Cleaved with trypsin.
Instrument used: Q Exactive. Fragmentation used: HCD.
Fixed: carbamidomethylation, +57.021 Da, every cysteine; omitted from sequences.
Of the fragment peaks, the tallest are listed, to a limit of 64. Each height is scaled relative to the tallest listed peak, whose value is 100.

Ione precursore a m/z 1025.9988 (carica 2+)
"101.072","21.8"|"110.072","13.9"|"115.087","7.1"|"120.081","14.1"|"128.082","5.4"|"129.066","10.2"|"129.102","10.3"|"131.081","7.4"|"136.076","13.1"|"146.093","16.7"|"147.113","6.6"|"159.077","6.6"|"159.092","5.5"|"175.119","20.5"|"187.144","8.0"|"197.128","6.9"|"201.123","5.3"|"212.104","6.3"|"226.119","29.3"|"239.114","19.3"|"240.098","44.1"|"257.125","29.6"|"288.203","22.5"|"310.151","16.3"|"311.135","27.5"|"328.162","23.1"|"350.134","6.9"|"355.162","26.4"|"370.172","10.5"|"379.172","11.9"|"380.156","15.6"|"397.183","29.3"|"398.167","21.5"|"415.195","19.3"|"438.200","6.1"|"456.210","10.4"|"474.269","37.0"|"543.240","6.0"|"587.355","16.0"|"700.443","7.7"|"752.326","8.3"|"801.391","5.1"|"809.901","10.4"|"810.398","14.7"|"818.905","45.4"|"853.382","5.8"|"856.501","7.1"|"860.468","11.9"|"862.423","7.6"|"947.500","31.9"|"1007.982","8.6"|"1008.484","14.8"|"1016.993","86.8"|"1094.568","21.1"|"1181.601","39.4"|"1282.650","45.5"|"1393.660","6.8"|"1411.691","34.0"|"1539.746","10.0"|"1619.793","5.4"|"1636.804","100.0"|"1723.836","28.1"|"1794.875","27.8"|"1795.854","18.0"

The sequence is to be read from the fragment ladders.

The precursor ion (m/z 1025.9988, charge 2+) has a neutral mass of 2049.983 Da.

y series from the C-terminal end, starting value H2O + H+ (19.018):
y1 175.119: +156.101 = R
y2 288.203: +113.084 = L/I
y 474.269: +186.066 = possibly W, or A + D, or E + G (order not shown)
y 587.355: +113.086 = L/I
y 700.443: +113.088 = L/I
y 860.468: +160.025 = C(+57.02)
y 947.500: +87.032 = S
y 1094.568: +147.068 = F
y 1181.601: +87.033 = S
y 1282.650: +101.049 = T
y 1411.691: +129.041 = E
y 1539.746: +128.055 = Q
y 1636.804: +97.058 = P
y 1723.836: +87.032 = S
y 1794.875: +71.039 = A
From the last y ion to the whole peptide (MH+): 256.12 = possibly Q + Q

b ladder (N-terminus first), start = proton (1.007):
b2 257.125: +256.118 = possibly Q + Q
b3 328.162: +71.037 = A
b4 415.195: +87.033 = S

The steps fix [256.118]ASPQETSFSCLL[186.066]LR, where a mass stands for residues that they leave open. I and L are not distinguished.

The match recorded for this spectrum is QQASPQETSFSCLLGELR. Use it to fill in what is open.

QQ accounts for the 256.118 gap (calc. 256.117).
GE accounts for the 186.066 gap (calc. 186.064).
Calculated mass 2049.979 Da; observed 2049.983 Da.

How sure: almost certain
Fragment assignments: [(101.072, "a1+"), (120.081, "Imm-F"), (131.081, "AS-CO internal"), (159.077, "AS internal"), (175.119, "y1+"), (226.119, "PQ internal"), (239.114, "b2-H2O+"), (240.098, "b2-NH3+"), (257.125, "b2+"), (288.203, "y2+"), (310.151, "b3-H2O+"), (311.135, "b3-NH3+"), (328.162, "b3+"), (355.162, "PQE internal"), (397.183, "b4-H2O+"), (398.167, "b4-NH3+"), (415.195, "b4+"), (456.210, "PQET internal"), (474.269, "y4+"), (543.240, "PQETS internal"), (587.355, "y5+"), (700.443, "y6+"), (752.326, "b7-NH3+"), (809.901, "y14-H2O++"), (810.398, "y14-NH3++"), (818.905, "y14++"), (860.468, "y7+"), (862.423, "y15++"), (947.500, "y8+"), (1016.993, "precursor-H2O++"), (1094.568, "y9+"), (1181.601, "y10+"), (1282.650, "y11+"), (1411.691, "y12+"), (1539.746, "y13+"), (1636.804, "y14+"), (1723.836, "y15+"), (1794.875, "y16+")]